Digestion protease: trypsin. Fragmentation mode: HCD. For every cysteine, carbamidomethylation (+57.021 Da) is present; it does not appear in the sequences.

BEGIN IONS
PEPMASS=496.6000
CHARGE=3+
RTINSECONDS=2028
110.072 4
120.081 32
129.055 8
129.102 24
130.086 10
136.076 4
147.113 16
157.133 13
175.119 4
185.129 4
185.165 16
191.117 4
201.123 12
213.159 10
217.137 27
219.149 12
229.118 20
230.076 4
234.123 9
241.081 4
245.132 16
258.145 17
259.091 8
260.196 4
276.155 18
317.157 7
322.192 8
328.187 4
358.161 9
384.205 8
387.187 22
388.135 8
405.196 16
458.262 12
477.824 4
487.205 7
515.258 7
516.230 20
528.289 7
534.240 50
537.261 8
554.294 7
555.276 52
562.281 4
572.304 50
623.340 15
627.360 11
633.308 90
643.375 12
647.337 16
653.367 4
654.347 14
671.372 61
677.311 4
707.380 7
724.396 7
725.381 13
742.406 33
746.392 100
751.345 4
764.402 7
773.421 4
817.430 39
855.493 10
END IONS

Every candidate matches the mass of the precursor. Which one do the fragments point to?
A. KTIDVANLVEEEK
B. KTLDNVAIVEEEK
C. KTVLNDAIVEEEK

Best fit: B
Matched fragment ions of the b and y series: 10 for A, 13 for B and 11 for C.

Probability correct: 0.90
Fragment ions:
129.102 y1-H2O
130.086 y1-NH3
147.113 y1
157.133 int AI-CO
185.129 int AI
185.165 int IV-CO
201.123 int LD-CO
213.159 int IV
229.118 int LD
230.076 int DN
241.081 int EE-H2O
258.145 y2-H2O
259.091 int EE
276.155 y2
317.157 y5^2
358.161 int VEE
387.187 y3-H2O
388.135 int EEE
405.196 y3
458.262 b4
487.205 int VEEE
516.230 y4-H2O
534.240 y4
554.294 b5-H2O
555.276 b5-NH3
572.304 b5
633.308 y5
643.375 a6
653.367 b6-H2O
654.347 b6-NH3
671.372 b6
724.396 b7-H2O
725.381 b7-NH3
742.406 b7
746.392 y6
817.430 y7
855.493 b8